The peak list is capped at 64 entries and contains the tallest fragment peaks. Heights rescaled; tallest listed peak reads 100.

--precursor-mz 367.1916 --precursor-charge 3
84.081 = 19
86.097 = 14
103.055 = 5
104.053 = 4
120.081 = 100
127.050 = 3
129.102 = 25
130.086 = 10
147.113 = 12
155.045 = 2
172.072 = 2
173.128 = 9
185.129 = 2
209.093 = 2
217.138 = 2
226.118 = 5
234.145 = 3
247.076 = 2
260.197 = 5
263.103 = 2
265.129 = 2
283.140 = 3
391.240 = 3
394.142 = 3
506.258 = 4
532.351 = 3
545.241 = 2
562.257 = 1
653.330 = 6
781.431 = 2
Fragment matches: 147.11 [y1 +K] | 260.20 [y2 +L] | 391.24 [y3 +M] | 506.26 [y4 +D] | 653.33 [y5 +F] | 781.43 [y6 +K] | 129.10 [y1-H2O] | 130.09 [y1-NH3] | 172.07 [internal GN] | 247.08 [internal DM] | 263.10 [internal FD] | 394.14 [internal FDM] | 84.08 [Imm-K-NH3] | 86.10 [Imm-L/I] | 104.05 [Imm-M] | 120.08 [Imm-F]
Best candidate: FGNKFDMLK
Confidence: 99%
Modifications: none | Chemical formula: C51H78N12O13S | Calculated mass: 1098.5532 Da | Precursor error: -0.2 ppm | Cleavages seen: 6 of 8 | Order taken from the database: F1-N3

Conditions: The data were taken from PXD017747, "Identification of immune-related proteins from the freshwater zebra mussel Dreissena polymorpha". Source organism: Dreissena polymorpha. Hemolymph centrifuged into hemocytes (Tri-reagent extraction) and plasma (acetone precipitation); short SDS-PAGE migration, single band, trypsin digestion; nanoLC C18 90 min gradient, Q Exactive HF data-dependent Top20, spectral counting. enzyme=trypsin. The instrument used was Q Exactive HF.